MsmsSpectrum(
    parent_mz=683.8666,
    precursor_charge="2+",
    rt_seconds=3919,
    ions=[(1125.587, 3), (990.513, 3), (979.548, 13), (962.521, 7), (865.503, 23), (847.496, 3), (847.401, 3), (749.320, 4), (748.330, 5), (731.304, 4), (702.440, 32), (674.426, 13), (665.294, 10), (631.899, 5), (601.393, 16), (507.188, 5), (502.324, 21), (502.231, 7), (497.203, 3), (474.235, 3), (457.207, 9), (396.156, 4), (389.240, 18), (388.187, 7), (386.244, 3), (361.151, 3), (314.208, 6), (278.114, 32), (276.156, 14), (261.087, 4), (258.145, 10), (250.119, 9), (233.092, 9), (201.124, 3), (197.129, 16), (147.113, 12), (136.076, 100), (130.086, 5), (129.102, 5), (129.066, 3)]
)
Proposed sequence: [-17.0265]-QIYNYTVLLEK (confidence 99%)
Modified residues: cyclisation to pyroglutamate on the N-terminus | Formula: C65H99N13O19 | Calculated mass: 1365.7180 Da | Precursor mass error: +0.5 ppm | Precursor neutral mass: 1365.719 Da
Annotation: 147.113: y1+ | 276.156: y2+ | 389.240: y3+ | 502.324: y4+ | 601.393: y5+ | 702.440: y6+ | 865.503: y7+ | 979.548: y8+ | 388.187: b3+ | 502.231: b4+ | 665.294: b5+ | 129.102: y1-H2O+ | 130.086: y1-NH3+ | 258.145: y2-H2O+ | 847.496: y7-H2O+ | 962.521: y8-NH3+ | 1125.587: y9-NH3+ | 748.330: b6-H2O+ | 749.320: b6-NH3+ | 847.401: b7-H2O+ | 197.129: a2+ | 474.235: a4+ | 201.124: internal-TV | 250.119: internal-YN-CO | 278.114: internal-YN | 314.208: internal-TVL | 136.076: immonium Y

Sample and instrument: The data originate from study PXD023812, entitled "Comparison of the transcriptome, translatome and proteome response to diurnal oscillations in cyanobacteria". Source organism: Synechocystis sp. PCC 6803 substr. GT-I. Conditions of this sample: strain: PCC 6803 substrain GT-I; material: cells; medium: BG-11; setting: turbidostat photobioreactor, artificial day-night light regime, 7% CO2. The digest was prepared with trypsin. Data were collected with HCD fragmentation on Q Exactive HF.